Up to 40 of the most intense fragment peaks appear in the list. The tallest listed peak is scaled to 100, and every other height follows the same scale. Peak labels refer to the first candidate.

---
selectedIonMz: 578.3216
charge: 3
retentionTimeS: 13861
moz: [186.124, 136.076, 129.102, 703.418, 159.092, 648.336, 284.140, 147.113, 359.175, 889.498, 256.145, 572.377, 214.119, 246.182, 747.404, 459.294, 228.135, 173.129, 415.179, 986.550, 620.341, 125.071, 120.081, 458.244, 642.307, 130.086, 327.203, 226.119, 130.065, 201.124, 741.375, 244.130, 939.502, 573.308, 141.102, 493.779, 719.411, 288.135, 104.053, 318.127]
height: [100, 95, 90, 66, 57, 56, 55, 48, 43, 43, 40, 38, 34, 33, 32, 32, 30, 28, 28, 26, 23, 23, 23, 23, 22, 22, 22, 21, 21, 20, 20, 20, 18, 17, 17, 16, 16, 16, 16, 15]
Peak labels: 104.05 imm M | 120.08 imm F | 129.10 y1-H2O+ | 130.09 y1-NH3+ | 147.11 y1+ | 159.09 imm W | 173.13 y3++ | 186.12 int NV-CO | 201.12 b2+ | 214.12 int NV | 228.14 int IN | 244.13 int DK | 246.18 y2+ | 256.15 int PW-CO | 284.14 int PW | 318.13 int WM | 327.20 int INV | 359.18 int MIN | 415.18 int PWM | 458.24 int MINV | 459.29 y4+ | 493.78 y8++ | 572.38 y5+ | 573.31 b5-H2O+ | 620.34 a6+ | 642.31 int PWMIN | 648.34 b6+ | 703.42 y6+ | 719.41 a7+ | 741.38 int PWMINV | 747.40 b7+ | 889.50 y7+ | 986.55 y8+
Candidate sequences:
  VTDKFGVPWMINVVK: 99%
Modifications: none
Molecular formula: C82H129N19O20S
Error: +2.8 ppm
Share of listed intensity explained: 85%
Backbone bonds with an ion: 10 of 14
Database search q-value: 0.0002
Observed mass: 1731.943 Da
Order not fixed by the main ion series: V1-T2, D3-G6

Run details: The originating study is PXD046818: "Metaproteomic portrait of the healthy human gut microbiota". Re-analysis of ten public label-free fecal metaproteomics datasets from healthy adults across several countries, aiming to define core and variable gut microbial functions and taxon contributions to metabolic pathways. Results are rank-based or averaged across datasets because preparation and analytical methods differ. Digestion: trypsin. How were the spectra acquired? On orbitrap, using HCD.